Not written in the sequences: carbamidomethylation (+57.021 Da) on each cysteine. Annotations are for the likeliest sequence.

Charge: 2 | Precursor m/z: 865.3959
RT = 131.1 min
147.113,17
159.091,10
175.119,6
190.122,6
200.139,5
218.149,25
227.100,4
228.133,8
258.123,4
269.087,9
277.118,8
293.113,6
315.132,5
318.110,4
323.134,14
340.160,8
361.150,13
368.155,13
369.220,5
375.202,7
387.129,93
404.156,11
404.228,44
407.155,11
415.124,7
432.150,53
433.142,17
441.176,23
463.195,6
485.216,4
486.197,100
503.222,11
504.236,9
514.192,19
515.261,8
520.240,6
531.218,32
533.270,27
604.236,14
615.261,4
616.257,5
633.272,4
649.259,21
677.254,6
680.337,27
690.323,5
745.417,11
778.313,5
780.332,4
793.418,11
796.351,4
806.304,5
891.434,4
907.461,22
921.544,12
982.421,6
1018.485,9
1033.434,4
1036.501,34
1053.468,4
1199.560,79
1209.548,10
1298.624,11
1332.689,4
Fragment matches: {"147.113": "y1", "218.149": "y2", "404.228": "y3", "533.270": "y4", "680.337": "y5", "793.418": "y6", "907.461": "y7", "1036.501": "y8", "1199.560": "y9", "1298.624": "y10", "318.110": "b3", "432.150": "b4", "531.218": "b5", "200.139": "y2-H2O", "515.261": "y4-H2O", "1018.485": "y8-H2O", "415.124": "b4-NH3", "514.192": "b5-NH3", "677.254": "b6-NH3", "806.304": "b7-NH3", "1033.434": "b9-NH3", "404.156": "a4", "503.222": "a5", "228.133": "NL internal", "258.123": "WA internal", "269.087": "D[-18.0106]GN internal", "277.118": "FE internal", "293.113": "YE internal", "368.155": "D[-18.0106]GNV internal", "375.202": "NLF internal", "407.155": "YEN internal", "463.195": "FEW internal", "520.240": "YENL internal", "159.091": "imm(W)"}
Candidate: YD[-18.0106]GNVYENLFEWAK (fairly confident, 85%); else another sequence or form (doubtful, 15%)
Mods: dehydration on D2 | Calculated mass: 1728.7784 Da | Precursor error: -0.7 ppm | Bond coverage: 11 of 13 | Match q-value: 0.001 | Measured neutral mass: 1728.777 Da | Residues the ladder does not order: Y1-G3

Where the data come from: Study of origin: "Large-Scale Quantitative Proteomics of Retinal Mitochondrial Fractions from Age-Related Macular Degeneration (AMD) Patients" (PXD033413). In terms of species, the sample is from Homo sapiens. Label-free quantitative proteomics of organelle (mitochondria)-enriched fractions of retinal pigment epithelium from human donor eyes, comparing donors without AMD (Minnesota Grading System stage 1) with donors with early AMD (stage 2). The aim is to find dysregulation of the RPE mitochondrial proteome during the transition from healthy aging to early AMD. Conditions of this sample: material: retinal pigment epithelium, organelle-enriched fraction; clinical group: early AMD (Minnesota Grading System stage 2). The proteins had been digested by trypsin. Spectra were acquired on Orbitrap Fusion Lumos.